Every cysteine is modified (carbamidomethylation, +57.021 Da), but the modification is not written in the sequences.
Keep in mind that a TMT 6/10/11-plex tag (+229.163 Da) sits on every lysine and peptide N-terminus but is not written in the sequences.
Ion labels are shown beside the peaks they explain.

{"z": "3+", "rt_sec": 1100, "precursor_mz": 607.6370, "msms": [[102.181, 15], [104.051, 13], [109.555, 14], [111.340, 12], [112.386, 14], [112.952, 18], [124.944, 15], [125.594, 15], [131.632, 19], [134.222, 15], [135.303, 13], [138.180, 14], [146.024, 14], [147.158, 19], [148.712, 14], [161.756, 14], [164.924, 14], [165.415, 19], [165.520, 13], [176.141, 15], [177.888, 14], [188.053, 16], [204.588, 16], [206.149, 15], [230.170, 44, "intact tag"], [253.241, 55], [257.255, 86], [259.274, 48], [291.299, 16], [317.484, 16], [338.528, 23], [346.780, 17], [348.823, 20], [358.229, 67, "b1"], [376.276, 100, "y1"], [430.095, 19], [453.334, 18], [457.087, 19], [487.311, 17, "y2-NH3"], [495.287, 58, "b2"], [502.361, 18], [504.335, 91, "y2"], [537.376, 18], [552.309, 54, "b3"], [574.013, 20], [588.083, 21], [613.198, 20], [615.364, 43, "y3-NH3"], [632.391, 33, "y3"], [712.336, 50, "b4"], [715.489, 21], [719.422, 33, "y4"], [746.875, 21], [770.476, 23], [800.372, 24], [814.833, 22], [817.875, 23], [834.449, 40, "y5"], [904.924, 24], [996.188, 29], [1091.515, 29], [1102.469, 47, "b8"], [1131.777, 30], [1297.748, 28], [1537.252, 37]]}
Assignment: QHGCTSSDSQQK
Confidence in the match: 99%
Monoisotopic mass: 1819.8889 Da; Precursor error: +0.2 ppm; Explained intensity: 38%; Cleavages seen: 9 of 11; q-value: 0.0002; From protein: ADP-ribosylation factor GTPase-activating protein 2/3 (MGAL_10B027354, A0A8B6GV74); Location: 94-105; Organism: Mytilus galloprovincialis; Precursor neutral mass: 1819.889 Da; Order taken from the database: T5-S7

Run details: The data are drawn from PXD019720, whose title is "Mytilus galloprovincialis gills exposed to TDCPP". This sample is of Mytilus galloprovincialis origin. Protein digestion was performed with trypsin. For these measurements the instrument was LTQ Orbitrap Elite.